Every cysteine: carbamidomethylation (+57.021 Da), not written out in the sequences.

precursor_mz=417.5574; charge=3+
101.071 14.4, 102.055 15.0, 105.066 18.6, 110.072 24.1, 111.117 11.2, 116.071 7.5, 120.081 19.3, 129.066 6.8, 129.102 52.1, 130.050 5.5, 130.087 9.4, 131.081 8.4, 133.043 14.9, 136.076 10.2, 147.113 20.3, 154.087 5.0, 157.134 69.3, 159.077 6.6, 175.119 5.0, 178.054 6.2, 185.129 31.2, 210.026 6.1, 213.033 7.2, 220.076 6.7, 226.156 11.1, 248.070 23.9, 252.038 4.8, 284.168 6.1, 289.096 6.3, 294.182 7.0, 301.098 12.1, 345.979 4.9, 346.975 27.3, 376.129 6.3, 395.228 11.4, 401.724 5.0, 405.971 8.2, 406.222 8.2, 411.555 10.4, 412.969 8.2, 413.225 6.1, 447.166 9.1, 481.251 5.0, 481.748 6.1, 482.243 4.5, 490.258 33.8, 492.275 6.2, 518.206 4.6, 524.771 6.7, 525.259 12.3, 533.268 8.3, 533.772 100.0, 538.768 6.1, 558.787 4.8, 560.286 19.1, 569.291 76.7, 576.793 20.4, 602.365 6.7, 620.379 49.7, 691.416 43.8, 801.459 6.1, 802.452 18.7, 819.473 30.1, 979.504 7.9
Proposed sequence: LASCQAPKTFK - high, 99%
Mods: only the fixed ones
Cleavages seen: 9 of 10
Protein's organism: Homo sapiens
Stretches of unproven order: P7-K8
Assignments:
101.071  immonium Q
120.081  immonium F
129.102  y_1-H2O
130.087  y_1-NH3
131.081  internal AS-CO
133.043  immonium C(cam)
147.113  y_1
157.134  a_2
159.077  internal AS
185.129  b_2
220.076  internal SC-CO
226.156  internal PK
248.070  internal SC
289.096  internal CQ
294.182  y_2
376.129  internal SCQ
395.228  y_3
401.724  y_7-NH3^2
411.555  p-H2O^3
447.166  internal ASCQ
481.251  y_8-H2O^2
481.748  y_8-NH3^2
490.258  y_8^2
524.771  y_9-H2O^2
525.259  y_9-NH3^2
533.772  y_9^2
560.286  y_10-H2O^2
569.291  y_10^2
602.365  y_5-H2O
620.379  y_5
691.416  y_6
801.459  y_7-H2O
802.452  y_7-NH3
819.473  y_7
979.504  y_8

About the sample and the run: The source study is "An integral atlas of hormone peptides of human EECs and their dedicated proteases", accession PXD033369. The specimen is from Homo sapiens. Lysates: urea lysis, methanol/chloroform peptide extraction; supernatants acidified. Reduction/alkylation, Oasis HLB SPE. Nano-LC C18 (Poroshell 50 cm), 95 min gradient, Orbitrap Exploris 480 DDA, stepped HCD. Recorded for this sample: genotype: wild type. Note that the peptides were measured with no protease digestion. MS instrument: Orbitrap Exploris 480.